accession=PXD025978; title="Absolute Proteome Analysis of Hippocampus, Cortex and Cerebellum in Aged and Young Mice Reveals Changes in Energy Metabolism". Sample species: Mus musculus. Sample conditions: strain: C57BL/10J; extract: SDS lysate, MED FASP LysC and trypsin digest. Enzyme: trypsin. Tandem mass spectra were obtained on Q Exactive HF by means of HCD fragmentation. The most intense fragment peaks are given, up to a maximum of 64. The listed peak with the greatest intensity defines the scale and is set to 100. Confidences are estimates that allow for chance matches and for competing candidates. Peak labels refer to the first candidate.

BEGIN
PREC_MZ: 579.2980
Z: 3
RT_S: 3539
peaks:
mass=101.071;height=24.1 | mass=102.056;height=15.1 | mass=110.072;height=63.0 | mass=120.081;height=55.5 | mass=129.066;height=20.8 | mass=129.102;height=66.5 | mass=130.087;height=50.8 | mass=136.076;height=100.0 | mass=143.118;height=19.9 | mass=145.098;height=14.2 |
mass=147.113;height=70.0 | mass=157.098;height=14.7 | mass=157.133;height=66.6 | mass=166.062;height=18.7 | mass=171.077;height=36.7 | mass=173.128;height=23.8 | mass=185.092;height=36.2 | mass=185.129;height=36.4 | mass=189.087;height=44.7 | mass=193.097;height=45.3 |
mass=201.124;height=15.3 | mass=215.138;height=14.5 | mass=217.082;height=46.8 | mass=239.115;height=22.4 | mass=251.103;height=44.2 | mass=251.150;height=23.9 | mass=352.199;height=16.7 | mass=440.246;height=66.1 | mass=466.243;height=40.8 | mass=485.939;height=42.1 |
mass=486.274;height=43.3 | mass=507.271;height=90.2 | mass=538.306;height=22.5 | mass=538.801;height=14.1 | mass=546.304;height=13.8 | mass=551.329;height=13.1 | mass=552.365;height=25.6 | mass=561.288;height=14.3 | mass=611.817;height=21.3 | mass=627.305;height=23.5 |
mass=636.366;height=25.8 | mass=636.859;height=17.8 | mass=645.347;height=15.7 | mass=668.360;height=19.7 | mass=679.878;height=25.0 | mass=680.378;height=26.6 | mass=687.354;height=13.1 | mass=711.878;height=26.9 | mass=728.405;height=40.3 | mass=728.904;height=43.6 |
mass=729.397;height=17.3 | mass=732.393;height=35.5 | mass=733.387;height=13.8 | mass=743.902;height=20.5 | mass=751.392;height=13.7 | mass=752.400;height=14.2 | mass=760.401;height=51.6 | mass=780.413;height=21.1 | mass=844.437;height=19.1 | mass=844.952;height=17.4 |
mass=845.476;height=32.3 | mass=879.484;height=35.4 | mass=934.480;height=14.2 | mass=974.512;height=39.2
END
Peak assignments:
507.271: y14 3+
147.113: y1
129.102: y1-H2O
760.401: y14 2+
130.087: y1-NH3
217.082: b2
189.087: a2
728.904: y14-CH4SO 2+ isotope
728.405: y14-CH4SO 2+
711.878: y13 2+
680.378: y13-CH4SO 2+ isotope
679.878: y13-CH4SO 2+
538.306: y10 2+
611.817: y11 2+
668.360: y12 2+
102.056: Imm-E
751.392: y14-H2O 2+
Sequence: TDPSIM(+15.99)GGM(+15.99)IVRIGEK
Conf.: 0.90
Chemical formula: C72H126N20O25S2
Error: +4.4 ppm
Intensity explained: 33%
Cleavages seen: 6 of 15
Protein: ATP synthase peripheral stalk subunit OSCP, mitochondrial (Atp5po, Q9DB20)
Organism: Mus musculus
Measured neutral mass: 1734.872 Da